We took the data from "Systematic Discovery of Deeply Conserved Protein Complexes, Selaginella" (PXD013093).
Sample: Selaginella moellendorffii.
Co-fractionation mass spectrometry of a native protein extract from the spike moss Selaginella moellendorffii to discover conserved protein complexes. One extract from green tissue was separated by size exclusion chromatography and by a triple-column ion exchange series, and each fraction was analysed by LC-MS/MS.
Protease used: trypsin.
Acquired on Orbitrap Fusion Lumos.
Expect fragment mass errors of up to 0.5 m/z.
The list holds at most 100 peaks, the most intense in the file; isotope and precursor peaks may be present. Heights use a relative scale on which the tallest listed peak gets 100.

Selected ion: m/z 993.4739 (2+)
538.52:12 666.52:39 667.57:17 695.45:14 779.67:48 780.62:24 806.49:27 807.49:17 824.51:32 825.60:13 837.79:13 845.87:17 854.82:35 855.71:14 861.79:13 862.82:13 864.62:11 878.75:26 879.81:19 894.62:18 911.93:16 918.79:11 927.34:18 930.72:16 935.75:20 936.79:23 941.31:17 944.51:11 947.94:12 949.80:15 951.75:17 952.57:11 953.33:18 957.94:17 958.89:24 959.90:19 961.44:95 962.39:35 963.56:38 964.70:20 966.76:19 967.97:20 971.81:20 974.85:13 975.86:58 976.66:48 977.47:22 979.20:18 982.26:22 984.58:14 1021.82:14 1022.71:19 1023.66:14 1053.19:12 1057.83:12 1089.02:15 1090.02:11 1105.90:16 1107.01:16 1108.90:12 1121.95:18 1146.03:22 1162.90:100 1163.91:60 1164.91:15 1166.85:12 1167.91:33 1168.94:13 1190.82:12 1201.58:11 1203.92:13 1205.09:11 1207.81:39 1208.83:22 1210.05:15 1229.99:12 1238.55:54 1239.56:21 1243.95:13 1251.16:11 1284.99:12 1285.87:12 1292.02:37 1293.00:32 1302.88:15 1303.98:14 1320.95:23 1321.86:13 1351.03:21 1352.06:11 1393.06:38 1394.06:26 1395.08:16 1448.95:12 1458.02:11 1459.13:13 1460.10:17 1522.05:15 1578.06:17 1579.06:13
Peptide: DYGEETEGLNVIQEYVK - 99%
Modified residues: none
Monoisotopic mass: 1984.9266 Da
Mass error: +3.4 ppm
Intensity explained: 38%
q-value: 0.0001
Order taken from the database: D1-Y2, G3-E4, L9-N10, Y15-K17
Assigned peaks: 538.52 y4+, 666.52 y5+, 695.45 b6+, 779.67 y6+, 780.62 y6+ iso1, 806.49 b7-H2O+, 807.49 b7-H2O+ iso1, 824.51 b7+, 825.60 b7+ iso1, 854.82 y15++, 878.75 y7+, 879.81 y7+ iso1, 984.58 p-H2O++, 1105.90 y9+, 1162.90 y10+, 1163.91 y10+ iso1, 1207.81 b11+, 1208.83 b11+ iso1, 1292.02 y11+, 1293.00 y11+ iso1, 1302.88 b12-H2O+, 1303.98 b12-H2O+ iso1, 1320.95 b12+, 1321.86 b12+ iso1, 1393.06 y12+, 1394.06 y12+ iso1, 1448.95 b13+, 1522.05 y13+, 1578.06 b14+, 1579.06 b14+ iso1